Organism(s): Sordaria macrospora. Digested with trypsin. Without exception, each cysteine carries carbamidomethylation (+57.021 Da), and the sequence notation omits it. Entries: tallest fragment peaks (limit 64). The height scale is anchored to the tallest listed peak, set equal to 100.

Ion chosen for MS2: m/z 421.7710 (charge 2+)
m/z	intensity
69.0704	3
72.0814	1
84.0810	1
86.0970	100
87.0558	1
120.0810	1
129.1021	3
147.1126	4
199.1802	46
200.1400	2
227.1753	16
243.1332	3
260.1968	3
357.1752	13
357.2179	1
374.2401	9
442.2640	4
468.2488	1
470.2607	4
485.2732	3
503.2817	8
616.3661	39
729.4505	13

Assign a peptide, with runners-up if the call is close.
1) ILLENLK (99%)

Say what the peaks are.
- 84.08: imm K-NH3
- 86.10: imm L/I
- 87.06: imm N
- 129.10: y1-H2O
- 147.11: y1
- 199.18: a2
- 227.18: b2
- 243.13: internal LE
- 260.20: y2
- 357.18: internal LEN
- 374.24: y3
- 470.26: internal LLEN
- 485.27: y4-H2O
- 503.28: y4
- 616.37: y5
- 729.45: y6

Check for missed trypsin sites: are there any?
No site was missed.